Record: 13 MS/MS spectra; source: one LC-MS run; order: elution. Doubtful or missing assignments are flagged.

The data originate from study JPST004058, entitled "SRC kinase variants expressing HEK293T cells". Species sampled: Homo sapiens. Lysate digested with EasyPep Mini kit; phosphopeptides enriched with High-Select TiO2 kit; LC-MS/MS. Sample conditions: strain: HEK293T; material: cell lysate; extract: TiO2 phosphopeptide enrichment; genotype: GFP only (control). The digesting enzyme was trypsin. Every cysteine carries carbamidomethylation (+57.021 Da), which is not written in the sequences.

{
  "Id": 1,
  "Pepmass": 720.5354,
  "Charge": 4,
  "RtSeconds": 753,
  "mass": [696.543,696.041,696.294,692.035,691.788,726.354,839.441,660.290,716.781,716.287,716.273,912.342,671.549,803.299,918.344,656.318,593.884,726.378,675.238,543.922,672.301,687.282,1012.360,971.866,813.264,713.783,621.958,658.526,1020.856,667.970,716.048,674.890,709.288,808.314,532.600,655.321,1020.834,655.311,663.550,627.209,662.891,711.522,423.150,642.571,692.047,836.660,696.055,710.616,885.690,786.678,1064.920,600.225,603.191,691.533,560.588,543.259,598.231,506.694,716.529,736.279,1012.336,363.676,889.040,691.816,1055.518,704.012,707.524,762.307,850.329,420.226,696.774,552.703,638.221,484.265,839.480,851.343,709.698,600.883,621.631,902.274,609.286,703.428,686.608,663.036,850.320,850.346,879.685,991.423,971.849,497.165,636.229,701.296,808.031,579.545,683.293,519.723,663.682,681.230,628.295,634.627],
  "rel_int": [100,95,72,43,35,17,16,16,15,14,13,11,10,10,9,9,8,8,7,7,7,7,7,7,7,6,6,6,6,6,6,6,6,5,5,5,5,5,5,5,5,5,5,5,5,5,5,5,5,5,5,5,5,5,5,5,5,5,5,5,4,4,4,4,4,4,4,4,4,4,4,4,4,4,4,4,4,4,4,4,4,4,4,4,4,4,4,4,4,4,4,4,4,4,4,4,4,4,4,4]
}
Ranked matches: {"KSDGACDS[Phospho]PSSDKENS[Phospho]SQIAQDHQK": "15%", "KSDGACDS[Phospho]PSSDKENSS[Phospho]QIAQDHQK": "15%", "KSDGACDS[Phospho]PS[Phospho]SDKENSSQIAQDHQK": "10%", "KSDGACDS[Phospho]PSS[Phospho]DKENSSQIAQDHQK": "10%"}
Too few site-determining ions to place the modification firmly.
Peak identities (first sequence): 363.676 = y6++, 420.226 = y7++, 638.221 = b17+++, 655.311 = y5, 660.290 = y17+++, 696.041 = precursor-H3PO4++++, 696.294 = precursor-H3PO4++++ isotope, 696.543 = precursor-H3PO4++++ 2nd isotope, 716.273 = precursor-NH3++++, 716.529 = precursor-NH3++++ isotope, 726.354 = y6, 803.299 = b8-H3PO4, 839.441 = y7, 850.329 = y22+++, 971.866 = b18-H3PO4++, 1012.336 = b18-NH3++, 1020.856 = b18++, 1064.920 = y18-NH3++

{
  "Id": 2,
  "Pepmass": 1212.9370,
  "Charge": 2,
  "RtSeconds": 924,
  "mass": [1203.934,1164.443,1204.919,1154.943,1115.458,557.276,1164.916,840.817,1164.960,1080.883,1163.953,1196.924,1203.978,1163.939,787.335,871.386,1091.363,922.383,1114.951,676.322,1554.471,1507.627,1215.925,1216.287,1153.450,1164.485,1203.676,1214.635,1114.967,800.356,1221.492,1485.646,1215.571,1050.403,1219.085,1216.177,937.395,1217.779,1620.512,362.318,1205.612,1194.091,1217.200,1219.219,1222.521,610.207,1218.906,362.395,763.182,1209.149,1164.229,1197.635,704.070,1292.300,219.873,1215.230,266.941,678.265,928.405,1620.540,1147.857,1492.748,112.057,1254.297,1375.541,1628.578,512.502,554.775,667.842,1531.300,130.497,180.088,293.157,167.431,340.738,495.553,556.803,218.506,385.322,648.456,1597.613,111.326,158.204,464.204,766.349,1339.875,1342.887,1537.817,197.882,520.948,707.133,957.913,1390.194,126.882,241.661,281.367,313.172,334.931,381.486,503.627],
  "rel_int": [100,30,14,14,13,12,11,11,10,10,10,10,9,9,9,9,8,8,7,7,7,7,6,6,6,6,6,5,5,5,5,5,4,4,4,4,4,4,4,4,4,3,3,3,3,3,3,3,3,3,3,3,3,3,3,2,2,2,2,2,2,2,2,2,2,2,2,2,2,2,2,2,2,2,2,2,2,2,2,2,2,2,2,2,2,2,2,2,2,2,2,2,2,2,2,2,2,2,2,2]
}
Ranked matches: {"EREAANEAGDS[Phospho]S[Phospho]QDEAEDDVK": "90%"}
Modifications: phosphorylation on S11 and phosphorylation on S12 | Intensity explained: 30% | Cleavages seen: 6 of 20 | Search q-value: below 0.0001 | Order not shown by the fragments: E1-A5, N6-E7, D10-D14, A16-K21
Peak identities: 557.276 = b5, 676.322 = y6, 787.335 = y7-H2O, 800.356 = b7, 871.386 = b8, 928.405 = b9, 1163.953 = precursor-H3PO4++, 1203.934 = precursor-H2O++, 1554.471 = y13, 1620.512 = b14

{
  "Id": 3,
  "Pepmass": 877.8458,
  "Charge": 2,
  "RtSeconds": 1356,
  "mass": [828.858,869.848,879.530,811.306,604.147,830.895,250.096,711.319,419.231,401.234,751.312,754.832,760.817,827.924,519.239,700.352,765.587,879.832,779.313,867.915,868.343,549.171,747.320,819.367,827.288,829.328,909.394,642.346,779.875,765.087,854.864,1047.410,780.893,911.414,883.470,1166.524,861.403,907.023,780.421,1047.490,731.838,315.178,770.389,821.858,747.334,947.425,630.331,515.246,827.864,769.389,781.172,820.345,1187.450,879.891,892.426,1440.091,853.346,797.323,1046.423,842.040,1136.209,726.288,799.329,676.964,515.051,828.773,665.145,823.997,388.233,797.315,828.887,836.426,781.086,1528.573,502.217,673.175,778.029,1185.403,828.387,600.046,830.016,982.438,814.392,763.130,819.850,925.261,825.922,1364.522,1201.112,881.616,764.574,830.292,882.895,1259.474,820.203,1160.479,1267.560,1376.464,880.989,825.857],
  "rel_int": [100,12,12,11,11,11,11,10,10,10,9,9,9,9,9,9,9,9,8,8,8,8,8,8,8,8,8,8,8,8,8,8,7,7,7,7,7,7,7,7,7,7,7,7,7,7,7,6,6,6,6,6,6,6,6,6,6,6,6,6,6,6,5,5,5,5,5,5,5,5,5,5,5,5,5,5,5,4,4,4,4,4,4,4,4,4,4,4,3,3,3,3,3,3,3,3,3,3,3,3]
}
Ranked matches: {"RASSDLS[Phospho]IASS[Phospho]EEDK": "35%", "RASS[Phospho]DLSIASS[Phospho]EEDK": "20%", "RASSDLS[Phospho]IAS[Phospho]SEEDK": "20%", "RASS[Phospho]DLSIAS[Phospho]SEEDK": "10%"}
Too few site-determining ions to place the modification firmly.
Peak identities (first sequence): 315.178 = b3, 502.217 = y4-H2O, 630.331 = b6, 747.320 = y7-H3PO4, 779.313 = b7-H2O, 797.323 = b7, 827.288 = y7-H2O, 828.858 = precursor-H3PO4++, 883.470 = b9-H3PO4, 1364.522 = b12

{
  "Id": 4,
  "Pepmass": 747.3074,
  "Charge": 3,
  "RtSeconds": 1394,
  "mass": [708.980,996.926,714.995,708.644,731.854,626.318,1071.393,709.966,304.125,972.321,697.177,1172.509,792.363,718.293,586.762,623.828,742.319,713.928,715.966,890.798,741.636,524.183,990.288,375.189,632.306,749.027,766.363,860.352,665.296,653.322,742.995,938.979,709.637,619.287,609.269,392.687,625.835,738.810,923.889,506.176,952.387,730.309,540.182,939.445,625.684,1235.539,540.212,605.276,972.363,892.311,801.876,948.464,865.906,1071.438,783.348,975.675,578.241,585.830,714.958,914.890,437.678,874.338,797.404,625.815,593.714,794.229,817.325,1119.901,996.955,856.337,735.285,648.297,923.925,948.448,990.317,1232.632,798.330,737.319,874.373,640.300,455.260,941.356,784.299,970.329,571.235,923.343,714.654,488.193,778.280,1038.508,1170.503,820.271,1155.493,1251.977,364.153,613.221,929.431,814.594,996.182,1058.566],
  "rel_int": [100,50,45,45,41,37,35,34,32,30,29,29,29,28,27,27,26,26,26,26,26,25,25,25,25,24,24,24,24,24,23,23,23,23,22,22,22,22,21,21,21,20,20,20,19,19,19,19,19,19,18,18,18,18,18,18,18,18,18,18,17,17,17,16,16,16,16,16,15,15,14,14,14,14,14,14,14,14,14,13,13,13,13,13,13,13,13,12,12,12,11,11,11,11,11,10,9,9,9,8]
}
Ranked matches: {"SCFESS[Phospho]PDPELKSRT[Phospho]PSR": "40%", "SCFESS[Phospho]PDPELKSRTPS[Phospho]R": "25%", "SCFESS[Phospho]PDPELKS[Phospho]RTPSR": "15%"}
Too few site-determining ions to place the modification firmly.
Peak identities (first sequence): 524.183 = b4, 540.212 = y4, 625.815 = y10++, 714.654 = precursor-H3PO4+++, 718.293 = y17+++, 731.854 = y12++, 741.636 = precursor-NH3+++, 766.363 = y13-H3PO4++, 783.348 = y6, 892.311 = b8-H3PO4, 941.356 = b15++, 990.288 = b8, 996.926 = y16++

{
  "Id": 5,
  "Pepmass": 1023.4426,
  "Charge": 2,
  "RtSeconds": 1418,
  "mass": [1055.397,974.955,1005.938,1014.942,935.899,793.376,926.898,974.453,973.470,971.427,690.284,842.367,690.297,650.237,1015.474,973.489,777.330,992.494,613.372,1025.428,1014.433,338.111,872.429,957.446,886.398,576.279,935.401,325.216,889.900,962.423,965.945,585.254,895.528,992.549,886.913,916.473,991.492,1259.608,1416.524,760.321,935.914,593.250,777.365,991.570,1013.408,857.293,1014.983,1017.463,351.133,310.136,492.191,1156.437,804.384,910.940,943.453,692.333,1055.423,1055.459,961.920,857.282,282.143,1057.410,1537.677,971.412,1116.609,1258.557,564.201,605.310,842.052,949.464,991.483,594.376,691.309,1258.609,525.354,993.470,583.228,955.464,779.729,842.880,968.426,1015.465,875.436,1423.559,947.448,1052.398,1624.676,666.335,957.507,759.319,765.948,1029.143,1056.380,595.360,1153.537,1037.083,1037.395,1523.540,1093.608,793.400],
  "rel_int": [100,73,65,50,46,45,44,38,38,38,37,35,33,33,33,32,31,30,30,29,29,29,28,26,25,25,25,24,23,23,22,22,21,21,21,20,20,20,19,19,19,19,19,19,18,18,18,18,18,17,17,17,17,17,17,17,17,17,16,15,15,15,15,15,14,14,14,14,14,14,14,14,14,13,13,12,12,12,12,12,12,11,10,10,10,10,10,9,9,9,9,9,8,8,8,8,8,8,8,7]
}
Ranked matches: {"KPVTVS[Phospho]PTTPTS[Phospho]PTEGEAS": "70%", "KPVT[Phospho]VSPTTPTS[Phospho]PTEGEAS": "25%"}
Too few site-determining ions to place the modification firmly.
Peak identities (first sequence): 492.191 = y5, 585.254 = internal PTEGEA, 593.250 = y6, 690.297 = y7, 692.333 = b6, 759.319 = y8-H3PO4, 793.376 = b15-H3PO4++, 842.367 = b15++, 857.293 = y8, 872.429 = b8-H2O, 886.398 = b17-H3PO4++, 926.898 = b17-NH3++, 935.401 = b17++, 935.899 = b17++ isotope, 961.920 = b18-H2O++, 962.423 = b18-NH3++, 973.470 = b9-H2O, 974.453 = precursor-H3PO4++, 974.955 = precursor-H3PO4++ isotope, 991.483 = b9, 1014.433 = precursor-H2O++, 1014.942 = precursor-NH3++, 1037.395 = y10-H2O, 1055.397 = y10, 1156.437 = y11, 1258.609 = b12-H3PO4, 1259.608 = b12-H3PO4 isotope, 1423.559 = y14-H3PO4, 1537.677 = b14-NH3

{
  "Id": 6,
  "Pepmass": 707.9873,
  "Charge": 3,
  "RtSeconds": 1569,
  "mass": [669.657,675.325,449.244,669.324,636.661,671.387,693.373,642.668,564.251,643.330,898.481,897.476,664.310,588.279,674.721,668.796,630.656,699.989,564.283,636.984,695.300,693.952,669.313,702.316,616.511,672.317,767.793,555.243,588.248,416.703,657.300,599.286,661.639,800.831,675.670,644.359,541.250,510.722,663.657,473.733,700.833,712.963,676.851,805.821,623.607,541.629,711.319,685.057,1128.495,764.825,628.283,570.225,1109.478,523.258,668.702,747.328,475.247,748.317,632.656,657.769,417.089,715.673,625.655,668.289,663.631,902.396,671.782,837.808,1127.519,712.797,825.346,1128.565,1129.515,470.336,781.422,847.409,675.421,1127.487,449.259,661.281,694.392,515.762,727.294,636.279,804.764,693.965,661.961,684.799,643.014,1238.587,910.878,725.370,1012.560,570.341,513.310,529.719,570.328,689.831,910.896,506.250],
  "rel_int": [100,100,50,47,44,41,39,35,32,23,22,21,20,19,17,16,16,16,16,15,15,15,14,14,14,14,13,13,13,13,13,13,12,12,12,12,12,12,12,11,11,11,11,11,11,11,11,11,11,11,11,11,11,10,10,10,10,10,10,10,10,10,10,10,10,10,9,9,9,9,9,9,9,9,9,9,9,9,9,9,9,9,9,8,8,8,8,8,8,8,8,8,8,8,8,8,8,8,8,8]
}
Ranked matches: {"ASAGHVAVSS[Phospho]PT[Phospho]PETGPLQR": "60%", "ASAGHVAVS[Phospho]S[Phospho]PTPETGPLQR": "25%", "ASAGHVAVS[Phospho]SPT[Phospho]PETGPLQR": "15%"}
Too few site-determining ions to place the modification firmly.
Peak identities (first sequence): 449.244 = y8++, 473.733 = b11-H3PO4++, 513.310 = y4, 523.258 = b6, 564.251 = b12-H3PO4++, 570.341 = y5, 588.279 = y10++, 671.387 = y6, 671.782 = y11++, 675.325 = precursor-H3PO4+++, 693.373 = b8, 702.316 = precursor-NH3+++, 764.825 = y13++, 767.793 = b15-H2O++, 897.476 = y8, 898.481 = y8 isotope, 1127.487 = b12-H3PO4, 1128.495 = b12-H3PO4 isotope

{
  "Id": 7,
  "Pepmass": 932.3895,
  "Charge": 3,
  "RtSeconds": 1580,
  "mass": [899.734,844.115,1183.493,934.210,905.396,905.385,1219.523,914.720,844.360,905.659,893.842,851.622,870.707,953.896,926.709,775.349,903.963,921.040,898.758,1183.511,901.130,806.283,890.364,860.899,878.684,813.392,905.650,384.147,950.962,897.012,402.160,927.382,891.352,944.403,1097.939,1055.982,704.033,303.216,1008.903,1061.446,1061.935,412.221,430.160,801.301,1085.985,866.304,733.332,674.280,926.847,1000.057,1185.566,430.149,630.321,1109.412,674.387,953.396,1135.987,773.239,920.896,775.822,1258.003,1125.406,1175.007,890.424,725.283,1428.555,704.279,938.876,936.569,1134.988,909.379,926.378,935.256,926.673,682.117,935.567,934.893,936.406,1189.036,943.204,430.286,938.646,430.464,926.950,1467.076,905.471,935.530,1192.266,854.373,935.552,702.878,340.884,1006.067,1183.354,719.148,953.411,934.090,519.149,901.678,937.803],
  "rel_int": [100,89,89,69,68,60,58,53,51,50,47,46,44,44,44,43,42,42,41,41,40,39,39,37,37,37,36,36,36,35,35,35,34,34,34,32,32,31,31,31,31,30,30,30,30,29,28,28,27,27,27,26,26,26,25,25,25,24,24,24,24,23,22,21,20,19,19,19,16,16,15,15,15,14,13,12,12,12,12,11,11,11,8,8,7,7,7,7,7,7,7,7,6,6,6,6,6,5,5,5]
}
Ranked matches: {"GEGDAPFSEPGTTSTQRPS[Phospho]S[Phospho]PETATK": "15%", "GEGDAPFSEPGTTS[Phospho]TQRPSS[Phospho]PETATK": "5%", "GEGDAPFSEPGTTSTQRPSS[Phospho]PET[Phospho]ATK": "5%", "GEGDAPFSEPGTTSTQRPSSPET[Phospho]AT[Phospho]K": "5%"}
Too few site-determining ions to place the modification firmly.
Peak identities (first sequence): 430.160 = b5, 674.280 = b7, 890.364 = b9, 899.734 = precursor-H3PO4+++, 926.378 = precursor-H2O+++, 926.709 = precursor-NH3+++, 944.403 = y17-H2O++, 953.396 = y17++, 953.896 = y17++ isotope, 1008.903 = y18-H2O++, 1061.446 = y19++, 1085.985 = y20-H3PO4++, 1134.988 = y20++, 1175.007 = y21-NH3++, 1183.493 = y21++

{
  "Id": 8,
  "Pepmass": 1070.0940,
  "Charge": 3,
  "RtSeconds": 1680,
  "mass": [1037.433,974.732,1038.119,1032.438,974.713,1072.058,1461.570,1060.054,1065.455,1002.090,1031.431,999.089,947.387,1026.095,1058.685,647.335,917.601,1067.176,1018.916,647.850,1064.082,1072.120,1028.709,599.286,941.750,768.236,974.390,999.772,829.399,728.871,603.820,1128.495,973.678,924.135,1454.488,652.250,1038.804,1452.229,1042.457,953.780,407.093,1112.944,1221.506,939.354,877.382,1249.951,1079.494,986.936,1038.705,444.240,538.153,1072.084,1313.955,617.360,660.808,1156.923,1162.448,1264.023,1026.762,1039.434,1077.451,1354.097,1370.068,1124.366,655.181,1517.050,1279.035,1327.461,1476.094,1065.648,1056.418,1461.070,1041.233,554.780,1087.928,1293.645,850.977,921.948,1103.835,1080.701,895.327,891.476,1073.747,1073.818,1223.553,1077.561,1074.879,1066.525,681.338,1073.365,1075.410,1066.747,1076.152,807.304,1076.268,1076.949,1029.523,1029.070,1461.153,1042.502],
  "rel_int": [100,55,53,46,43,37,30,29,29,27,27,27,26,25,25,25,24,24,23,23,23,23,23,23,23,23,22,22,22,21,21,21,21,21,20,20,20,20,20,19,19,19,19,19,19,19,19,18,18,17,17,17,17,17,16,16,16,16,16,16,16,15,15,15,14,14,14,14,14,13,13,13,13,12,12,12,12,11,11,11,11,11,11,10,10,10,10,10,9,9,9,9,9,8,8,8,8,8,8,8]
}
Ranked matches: {"GTEPS[Phospho]TDGETS[Phospho]EAESNYSVSEHHDTILR": "35%", "GTEPST[Phospho]DGETS[Phospho]EAESNYSVSEHHDTILR": "20%", "GTEPSTDGET[Phospho]S[Phospho]EAESNYSVSEHHDTILR": "10%", "GT[Phospho]EPSTDGETS[Phospho]EAESNYSVSEHHDTILR": "5%"}
Too few site-determining ions to place the modification firmly.
Peak identities (first sequence): 603.820 = y10++, 617.360 = y5, 647.335 = y11++, 728.871 = y12++, 768.236 = b7, 829.399 = y14++, 891.476 = y7, 974.390 = y25+++, 974.732 = y25+++ isotope, 1037.433 = precursor-H3PO4+++, 1064.082 = precursor-H2O+++, 1077.451 = y18++, 1124.366 = b11-H3PO4, 1293.645 = y11, 1461.070 = y25++, 1461.570 = y25++ isotope

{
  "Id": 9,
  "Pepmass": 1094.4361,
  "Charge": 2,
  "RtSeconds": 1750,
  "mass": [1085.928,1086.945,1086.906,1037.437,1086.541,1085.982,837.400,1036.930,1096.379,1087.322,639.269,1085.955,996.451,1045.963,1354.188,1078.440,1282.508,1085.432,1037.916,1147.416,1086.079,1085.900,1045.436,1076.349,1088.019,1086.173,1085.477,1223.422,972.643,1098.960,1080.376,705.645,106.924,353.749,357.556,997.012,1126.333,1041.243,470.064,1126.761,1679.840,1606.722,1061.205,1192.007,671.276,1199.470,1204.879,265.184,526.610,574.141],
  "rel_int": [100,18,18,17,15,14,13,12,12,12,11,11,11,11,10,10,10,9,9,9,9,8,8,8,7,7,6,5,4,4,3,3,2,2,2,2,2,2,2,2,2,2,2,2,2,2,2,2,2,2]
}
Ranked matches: none found

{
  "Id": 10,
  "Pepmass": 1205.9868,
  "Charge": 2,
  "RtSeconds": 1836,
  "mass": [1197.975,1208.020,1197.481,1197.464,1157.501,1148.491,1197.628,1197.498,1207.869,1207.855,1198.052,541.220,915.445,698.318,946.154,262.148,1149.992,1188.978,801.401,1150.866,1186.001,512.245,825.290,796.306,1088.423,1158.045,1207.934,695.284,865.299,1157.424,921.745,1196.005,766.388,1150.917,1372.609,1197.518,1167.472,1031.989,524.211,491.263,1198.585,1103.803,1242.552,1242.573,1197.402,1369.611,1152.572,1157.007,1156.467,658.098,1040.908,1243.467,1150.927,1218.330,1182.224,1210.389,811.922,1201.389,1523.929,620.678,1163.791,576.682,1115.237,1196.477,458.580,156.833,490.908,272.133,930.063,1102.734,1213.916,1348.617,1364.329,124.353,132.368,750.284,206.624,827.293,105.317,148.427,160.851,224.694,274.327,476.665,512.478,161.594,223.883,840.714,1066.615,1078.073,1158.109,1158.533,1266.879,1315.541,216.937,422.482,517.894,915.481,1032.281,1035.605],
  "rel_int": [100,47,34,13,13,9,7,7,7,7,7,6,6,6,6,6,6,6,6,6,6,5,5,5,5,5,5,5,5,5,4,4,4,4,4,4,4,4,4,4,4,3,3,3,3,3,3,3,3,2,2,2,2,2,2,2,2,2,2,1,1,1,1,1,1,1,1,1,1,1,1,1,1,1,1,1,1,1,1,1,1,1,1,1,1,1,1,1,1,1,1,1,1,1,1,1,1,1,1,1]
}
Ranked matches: {"QHY[Phospho]LSSEDEPDDNPDVLDSR": "35%", "QHYLSS[Phospho]EDEPDDNPDVLDSR": "30%", "QHYLS[Phospho]SEDEPDDNPDVLDSR": "25%"}
Too few site-determining ions to place the modification firmly.
Peak identities (first sequence): 262.148 = y2, 796.306 = b6, 801.401 = y7, 915.445 = y8, 1157.007 = precursor-H3PO4++, 1197.481 = precursor-NH3++, 1242.552 = y11

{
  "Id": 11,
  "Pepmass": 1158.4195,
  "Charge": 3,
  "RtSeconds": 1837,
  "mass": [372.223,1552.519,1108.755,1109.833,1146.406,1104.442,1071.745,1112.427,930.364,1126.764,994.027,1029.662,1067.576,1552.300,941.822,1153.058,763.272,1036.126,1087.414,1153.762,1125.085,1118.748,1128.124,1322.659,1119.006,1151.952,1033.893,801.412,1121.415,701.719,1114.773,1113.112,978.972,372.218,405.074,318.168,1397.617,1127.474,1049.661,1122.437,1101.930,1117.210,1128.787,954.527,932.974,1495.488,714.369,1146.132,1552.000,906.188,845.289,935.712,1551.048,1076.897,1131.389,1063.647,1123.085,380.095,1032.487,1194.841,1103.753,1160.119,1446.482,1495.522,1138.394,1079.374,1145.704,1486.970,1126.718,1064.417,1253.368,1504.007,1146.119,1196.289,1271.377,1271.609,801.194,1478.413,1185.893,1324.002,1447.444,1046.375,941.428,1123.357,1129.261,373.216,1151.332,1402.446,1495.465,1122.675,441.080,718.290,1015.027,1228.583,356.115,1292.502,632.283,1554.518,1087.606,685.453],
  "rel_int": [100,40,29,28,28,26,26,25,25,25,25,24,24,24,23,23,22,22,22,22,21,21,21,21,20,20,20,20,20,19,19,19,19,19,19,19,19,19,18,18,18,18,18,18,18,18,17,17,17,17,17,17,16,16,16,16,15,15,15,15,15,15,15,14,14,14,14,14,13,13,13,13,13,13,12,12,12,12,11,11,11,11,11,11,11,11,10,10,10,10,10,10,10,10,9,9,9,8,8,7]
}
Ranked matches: {"EVEEDS[Phospho]EDEEMSEDEEDDSS[Phospho]GEEVVIPQK": "45%", "EVEEDS[Phospho]EDEEMSEDEEDDS[Phospho]SGEEVVIPQK": "10%"}
Too few site-determining ions to place the modification firmly.
Peak identities (first sequence): 372.223 = y3, 1067.576 = y10-H3PO4, 1101.930 = y19++, 1253.368 = b10-H2O, 1271.377 = b10, 1402.446 = b11

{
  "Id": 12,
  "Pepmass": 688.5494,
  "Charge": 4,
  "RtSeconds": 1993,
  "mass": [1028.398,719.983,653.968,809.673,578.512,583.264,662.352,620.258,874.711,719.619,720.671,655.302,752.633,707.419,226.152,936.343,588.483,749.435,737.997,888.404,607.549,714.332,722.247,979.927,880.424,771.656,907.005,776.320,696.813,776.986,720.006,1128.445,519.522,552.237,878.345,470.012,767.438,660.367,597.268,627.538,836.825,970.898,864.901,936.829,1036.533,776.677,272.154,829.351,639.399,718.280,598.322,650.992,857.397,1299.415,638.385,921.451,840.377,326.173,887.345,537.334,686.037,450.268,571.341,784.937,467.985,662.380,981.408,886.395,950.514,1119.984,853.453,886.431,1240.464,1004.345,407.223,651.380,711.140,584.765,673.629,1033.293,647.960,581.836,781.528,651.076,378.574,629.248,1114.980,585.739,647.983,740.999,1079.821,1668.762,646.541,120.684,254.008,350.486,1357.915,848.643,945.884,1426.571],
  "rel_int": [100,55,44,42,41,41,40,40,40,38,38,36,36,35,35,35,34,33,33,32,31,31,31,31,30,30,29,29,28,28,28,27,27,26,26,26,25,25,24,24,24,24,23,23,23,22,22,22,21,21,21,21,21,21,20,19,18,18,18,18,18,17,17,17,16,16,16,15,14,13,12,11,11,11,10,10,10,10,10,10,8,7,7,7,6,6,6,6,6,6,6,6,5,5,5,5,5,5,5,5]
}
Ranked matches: {"EPVVATVALTEARDS[Phospho]DS[Phospho]SDTDEKR": "30%", "EPVVATVALTEARDSDS[Phospho]S[Phospho]DTDEKR": "25%", "EPVVATVALTEARDS[Phospho]DSS[Phospho]DTDEKR": "15%", "EPVVATVALTEARDSDS[Phospho]SDT[Phospho]DEKR": "5%"}
Too few site-determining ions to place the modification firmly.
Peak identities (first sequence): 326.173 = b3, 407.223 = b4-H2O, 660.367 = b13-H2O++, 752.633 = y19+++, 767.438 = b8, 776.320 = y20+++, 836.825 = y14-H3PO4++, 874.711 = y23+++, 887.345 = y15-H3PO4++, 936.343 = y15++, 1028.398 = y17++, 1114.980 = y20-H3PO4++, 1128.445 = y19++, 1299.415 = y10

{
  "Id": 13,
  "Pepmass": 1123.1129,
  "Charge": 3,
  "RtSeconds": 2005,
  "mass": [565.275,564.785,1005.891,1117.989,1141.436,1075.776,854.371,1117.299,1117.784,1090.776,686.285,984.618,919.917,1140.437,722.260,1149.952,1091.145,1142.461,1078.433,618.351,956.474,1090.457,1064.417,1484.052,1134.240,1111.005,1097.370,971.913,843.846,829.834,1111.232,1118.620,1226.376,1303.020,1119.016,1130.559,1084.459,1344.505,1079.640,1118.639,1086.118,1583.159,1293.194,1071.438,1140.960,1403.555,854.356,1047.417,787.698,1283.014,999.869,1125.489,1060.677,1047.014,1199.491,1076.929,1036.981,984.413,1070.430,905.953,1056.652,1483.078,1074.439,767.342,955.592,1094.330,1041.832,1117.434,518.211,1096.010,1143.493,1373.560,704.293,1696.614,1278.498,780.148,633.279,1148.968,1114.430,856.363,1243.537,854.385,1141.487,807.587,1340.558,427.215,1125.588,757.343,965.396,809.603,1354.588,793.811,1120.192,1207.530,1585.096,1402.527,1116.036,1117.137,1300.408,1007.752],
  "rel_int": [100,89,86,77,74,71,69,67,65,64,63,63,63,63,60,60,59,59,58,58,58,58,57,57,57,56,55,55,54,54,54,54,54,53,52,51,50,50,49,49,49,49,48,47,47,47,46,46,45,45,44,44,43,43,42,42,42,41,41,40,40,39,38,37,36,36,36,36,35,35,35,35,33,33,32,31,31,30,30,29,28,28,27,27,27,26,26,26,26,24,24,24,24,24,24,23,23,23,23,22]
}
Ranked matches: {"TPDLS[Phospho]NQNSSDQANEEWETASESSDFNER": "35%", "T[Phospho]PDLSNQNSSDQANEEWETASESSDFNER": "15%", "TPDLSNQNS[Phospho]SDQANEEWETASESSDFNER": "15%", "TPDLSNQNSSDQANEEWET[Phospho]ASESSDFNER": "15%"}
Too few site-determining ions to place the modification firmly.
Peak identities (first sequence): 427.215 = b4, 565.275 = y4, 686.285 = y12++, 767.342 = y6, 843.846 = y14++, 854.371 = y7, 965.396 = y16++, 1070.430 = y9, 1071.438 = y9 isotope, 1090.457 = precursor-H3PO4+++, 1117.434 = precursor-NH3+++, 1141.487 = y10, 1340.558 = b13-H3PO4, 1585.096 = y27++